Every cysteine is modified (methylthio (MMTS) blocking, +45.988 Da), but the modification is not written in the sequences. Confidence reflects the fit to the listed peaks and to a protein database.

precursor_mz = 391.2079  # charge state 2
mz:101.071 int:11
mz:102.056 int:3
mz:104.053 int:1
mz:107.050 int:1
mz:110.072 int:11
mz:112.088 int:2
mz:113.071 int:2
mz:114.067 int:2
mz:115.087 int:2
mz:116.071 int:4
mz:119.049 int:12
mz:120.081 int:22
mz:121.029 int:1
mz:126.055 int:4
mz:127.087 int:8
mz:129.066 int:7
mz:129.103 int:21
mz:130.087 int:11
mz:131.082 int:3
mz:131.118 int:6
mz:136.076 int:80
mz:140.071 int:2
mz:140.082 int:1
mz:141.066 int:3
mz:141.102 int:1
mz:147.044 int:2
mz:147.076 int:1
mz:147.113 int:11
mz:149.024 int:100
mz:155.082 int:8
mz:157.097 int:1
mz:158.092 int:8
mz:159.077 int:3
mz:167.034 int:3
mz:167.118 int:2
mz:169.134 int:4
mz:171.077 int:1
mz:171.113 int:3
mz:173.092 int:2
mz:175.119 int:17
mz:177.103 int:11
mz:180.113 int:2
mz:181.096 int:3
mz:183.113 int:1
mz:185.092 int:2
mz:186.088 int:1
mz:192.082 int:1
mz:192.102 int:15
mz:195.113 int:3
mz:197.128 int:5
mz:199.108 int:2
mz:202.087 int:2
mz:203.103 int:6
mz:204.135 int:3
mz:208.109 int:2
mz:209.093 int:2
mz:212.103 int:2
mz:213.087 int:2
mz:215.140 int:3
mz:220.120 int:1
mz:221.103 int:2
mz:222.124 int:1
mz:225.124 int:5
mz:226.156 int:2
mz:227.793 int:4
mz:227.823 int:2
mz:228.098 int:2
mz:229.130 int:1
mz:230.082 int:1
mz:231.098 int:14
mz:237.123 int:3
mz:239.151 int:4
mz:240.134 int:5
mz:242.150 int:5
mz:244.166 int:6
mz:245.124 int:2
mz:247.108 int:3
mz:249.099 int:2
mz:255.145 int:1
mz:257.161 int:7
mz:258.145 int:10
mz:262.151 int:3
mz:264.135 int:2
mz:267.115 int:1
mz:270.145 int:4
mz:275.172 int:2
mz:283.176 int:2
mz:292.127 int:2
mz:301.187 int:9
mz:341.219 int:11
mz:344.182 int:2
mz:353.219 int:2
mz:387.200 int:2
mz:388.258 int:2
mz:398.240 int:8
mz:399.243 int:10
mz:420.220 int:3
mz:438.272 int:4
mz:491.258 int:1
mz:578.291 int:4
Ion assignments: {"147.113": "y1", "204.135": "y2", "231.098": "b2", "344.182": "b3", "129.103": "y1-H2O", "130.087": "y1-NH3", "420.220": "y4-H2O", "213.087": "b2-H2O", "203.103": "a2", "102.056": "immonium E", "120.081": "immonium F"}
ID: TEIFSGK (50%); or EDVPPPK (15%)
Different peptides fit this precursor.

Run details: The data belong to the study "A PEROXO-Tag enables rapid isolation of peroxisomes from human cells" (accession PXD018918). Source species: Homo sapiens. The study introduces a peroxisome-targeted 3XHA epitope tag (PEROXO-Tag) and an anti-HA immunoprecipitation workflow for rapid isolation of peroxisomes from HEK293T cells, characterised by proteomics. Sample conditions: strain: HEK293T; material: whole-cell lysate; extract: none (whole-cell digest); pool: Control-PEROXO and HA-PEROXO cells combined, high pH fractionated. The peptides result from digestion with trypsin. Instrument: Q Exactive HF-X.